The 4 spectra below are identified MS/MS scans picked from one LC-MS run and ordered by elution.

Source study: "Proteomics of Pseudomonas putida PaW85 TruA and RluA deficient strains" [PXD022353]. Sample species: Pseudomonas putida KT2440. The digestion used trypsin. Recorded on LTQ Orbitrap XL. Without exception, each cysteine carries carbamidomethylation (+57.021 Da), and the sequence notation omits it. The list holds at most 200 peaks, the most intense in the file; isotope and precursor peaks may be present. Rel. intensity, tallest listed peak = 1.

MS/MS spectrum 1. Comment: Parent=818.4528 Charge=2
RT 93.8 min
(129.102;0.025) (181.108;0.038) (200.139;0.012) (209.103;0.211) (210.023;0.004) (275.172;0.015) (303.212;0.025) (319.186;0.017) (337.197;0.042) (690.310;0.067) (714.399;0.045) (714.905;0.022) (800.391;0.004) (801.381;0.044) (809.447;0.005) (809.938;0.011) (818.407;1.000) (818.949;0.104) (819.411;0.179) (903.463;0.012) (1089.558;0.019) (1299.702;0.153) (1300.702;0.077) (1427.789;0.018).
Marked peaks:
129.102: y1-H2O+
181.108: a2+
200.139: y2-H2O+
209.103: b2+
275.172: y3+
319.186: b3-H2O+
337.197: b3+
714.399: y14++
714.905: y14++ iso1
809.447: prec-H2O++
809.938: prec-NH3++
903.463: y9+
1089.558: y11+
1299.702: y13+
1300.702: y13+ iso1
1427.789: y14+
Peptide matches:
- HAKPISVGLNCALGAK - high
PTMs: only the fixed ones
Matched intensity: 34%
Bonds covered: 5 of 15
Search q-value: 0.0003

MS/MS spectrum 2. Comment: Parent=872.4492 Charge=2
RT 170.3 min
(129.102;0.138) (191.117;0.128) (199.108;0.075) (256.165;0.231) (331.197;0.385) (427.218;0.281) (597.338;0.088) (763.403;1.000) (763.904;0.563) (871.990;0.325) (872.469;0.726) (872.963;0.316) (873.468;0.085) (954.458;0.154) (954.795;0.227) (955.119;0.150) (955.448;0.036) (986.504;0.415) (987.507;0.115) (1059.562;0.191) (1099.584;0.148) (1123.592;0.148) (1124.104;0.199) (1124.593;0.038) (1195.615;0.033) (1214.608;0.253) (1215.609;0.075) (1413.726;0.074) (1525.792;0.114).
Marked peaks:
129.102: y1-H2O+
191.117: a2+
199.108: internal PT
331.197: y3+
427.218: internal PTID
763.403: y13++
763.904: y13++ iso1
986.504: y8+
987.507: y8+ iso1
1099.584: y9+
1214.608: y10+
1215.609: y10+ iso1
1413.726: b12+
1525.792: y13+
Peptide matches:
- AFPTIDLPDRTWPSK - high
PTMs: none
Matched intensity: 56%
Bonds covered: 5 of 14
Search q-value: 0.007
Organism: Pseudomonas putida

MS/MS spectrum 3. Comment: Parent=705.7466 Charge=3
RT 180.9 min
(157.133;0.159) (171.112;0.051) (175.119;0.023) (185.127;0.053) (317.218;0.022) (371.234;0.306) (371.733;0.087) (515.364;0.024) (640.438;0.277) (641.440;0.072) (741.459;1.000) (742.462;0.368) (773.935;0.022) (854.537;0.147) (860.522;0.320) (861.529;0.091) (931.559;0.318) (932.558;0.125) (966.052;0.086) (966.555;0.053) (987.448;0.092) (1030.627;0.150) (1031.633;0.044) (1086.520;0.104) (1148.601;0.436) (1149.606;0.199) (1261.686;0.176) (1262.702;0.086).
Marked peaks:
157.133: a2+
175.119: y1+
185.127: b2+
371.234: y6++
371.733: y6++ iso1
515.364: y4+
741.459: y6+
742.462: y6+ iso1
773.935: y14++
854.537: y7+
966.052: y18++
966.555: y18++ iso1
1148.601: b12+
1149.606: b12+ iso1
1261.686: b13+
Peptide matches:
- AISIALHGNAAEILPELVKR - high
PTMs: none
Matched intensity: 64%
Bonds covered: 7 of 19
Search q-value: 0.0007
Organism: Pseudomonas putida
Probably co-isolated: GIEEQMKNGVVAGYPLIGLK, 3+, precursor 706.05. Ions: b2+ 171.112, y3+ 317.218, y6+ 640.438, y8+ 860.522, y9+ 931.559, b9+ 987.448, y10+ 1030.627, b10+ 1086.520

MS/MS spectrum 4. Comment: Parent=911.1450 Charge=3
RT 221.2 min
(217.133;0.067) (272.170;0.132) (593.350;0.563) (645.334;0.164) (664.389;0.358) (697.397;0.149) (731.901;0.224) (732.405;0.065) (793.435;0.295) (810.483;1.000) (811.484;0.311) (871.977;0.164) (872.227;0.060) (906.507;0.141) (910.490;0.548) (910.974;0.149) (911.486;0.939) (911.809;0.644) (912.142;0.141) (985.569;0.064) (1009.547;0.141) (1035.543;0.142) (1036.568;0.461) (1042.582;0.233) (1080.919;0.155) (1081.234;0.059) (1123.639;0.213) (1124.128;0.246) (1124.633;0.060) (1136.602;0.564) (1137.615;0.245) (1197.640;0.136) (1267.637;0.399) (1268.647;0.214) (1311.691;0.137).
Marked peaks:
593.350: y5+
664.389: y6+
697.397: b7+
731.901: b14++
732.405: b14++ iso1
793.435: y7+
810.483: b8+
811.484: b8+ iso1
906.507: y8+
1035.543: y9+
1036.568: b10+
Peptide matches:
- LRDALGALPELQNAM[+15.9949]SELEAPHLAR - high
PTMs: oxidation on M15
Matched intensity: 39%
Bonds covered: 9 of 24
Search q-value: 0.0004
Organism: Pseudomonas putida